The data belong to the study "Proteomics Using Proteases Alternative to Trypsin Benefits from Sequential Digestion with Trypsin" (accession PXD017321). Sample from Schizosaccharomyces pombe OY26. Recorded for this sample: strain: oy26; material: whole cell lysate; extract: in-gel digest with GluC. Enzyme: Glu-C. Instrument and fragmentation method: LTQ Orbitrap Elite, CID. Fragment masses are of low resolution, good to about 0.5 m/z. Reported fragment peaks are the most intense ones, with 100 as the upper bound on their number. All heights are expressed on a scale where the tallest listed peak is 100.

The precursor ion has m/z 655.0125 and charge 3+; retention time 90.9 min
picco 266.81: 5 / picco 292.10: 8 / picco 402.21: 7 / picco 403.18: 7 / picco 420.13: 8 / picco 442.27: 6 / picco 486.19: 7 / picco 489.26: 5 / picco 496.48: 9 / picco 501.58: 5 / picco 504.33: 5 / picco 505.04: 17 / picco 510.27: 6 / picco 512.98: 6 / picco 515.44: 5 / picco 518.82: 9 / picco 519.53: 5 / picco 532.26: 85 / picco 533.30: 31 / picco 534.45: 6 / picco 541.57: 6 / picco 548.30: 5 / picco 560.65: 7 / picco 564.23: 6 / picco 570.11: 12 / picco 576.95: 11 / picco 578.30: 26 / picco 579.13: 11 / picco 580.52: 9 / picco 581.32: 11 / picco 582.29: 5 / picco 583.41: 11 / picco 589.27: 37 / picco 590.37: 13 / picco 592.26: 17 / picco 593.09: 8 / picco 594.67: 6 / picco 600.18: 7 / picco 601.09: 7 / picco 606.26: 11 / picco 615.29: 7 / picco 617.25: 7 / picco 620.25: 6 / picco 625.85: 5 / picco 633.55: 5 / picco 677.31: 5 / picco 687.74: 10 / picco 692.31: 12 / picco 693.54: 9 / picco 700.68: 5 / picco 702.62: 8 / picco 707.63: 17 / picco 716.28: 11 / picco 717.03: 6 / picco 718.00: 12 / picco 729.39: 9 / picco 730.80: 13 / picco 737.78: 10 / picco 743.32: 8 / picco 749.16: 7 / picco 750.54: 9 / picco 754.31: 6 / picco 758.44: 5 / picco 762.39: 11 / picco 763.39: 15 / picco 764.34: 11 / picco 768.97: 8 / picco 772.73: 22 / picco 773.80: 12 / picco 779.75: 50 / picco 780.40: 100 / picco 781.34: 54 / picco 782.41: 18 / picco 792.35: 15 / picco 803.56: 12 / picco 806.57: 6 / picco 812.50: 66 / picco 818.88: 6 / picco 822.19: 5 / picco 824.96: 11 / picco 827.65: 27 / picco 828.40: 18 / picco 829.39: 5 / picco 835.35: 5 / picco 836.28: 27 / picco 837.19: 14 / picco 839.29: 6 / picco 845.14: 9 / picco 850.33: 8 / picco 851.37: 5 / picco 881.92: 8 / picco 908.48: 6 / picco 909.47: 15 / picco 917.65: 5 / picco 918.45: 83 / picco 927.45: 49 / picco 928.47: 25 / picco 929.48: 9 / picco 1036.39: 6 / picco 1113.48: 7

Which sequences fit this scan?
KYQSGKSAWFFTPLRF
Assignment confidence: very strong

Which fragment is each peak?
- 292.10: b2
- 402.21: b3-H2O
- 420.13: b3
- 489.26: b4-H2O
- 518.82: b9++
- 532.26: y4
- 533.30: y4 isotope
- 564.23: b5
- 583.41: b10-H2O++
- 592.26: b10++
- 615.29: y5-H2O
- 692.31: b6
- 716.28: b12++
- 729.39: y12++
- 762.39: b7-NH3 or y6-H2O
- 763.39: y6-NH3 or y13-H2O++
- 772.73: y13++
- 780.40: y6
- 781.34: y6 isotope
- 812.50: b14-H2O++
- 836.28: y14++
- 850.33: b8
- 851.37: b8 isotope
- 918.45: y15++
- 927.45: y7
- 928.47: y7 isotope
- 1036.39: b9
- 1113.48: y8

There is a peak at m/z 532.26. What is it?
The peak at m/z 532.26 belongs to y4, i.e. the last 4 residues (PLRF), charge 1+.

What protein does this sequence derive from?
Large ribosomal subunit protein eL27A (rpl2701, O14388), residues 121 to 136.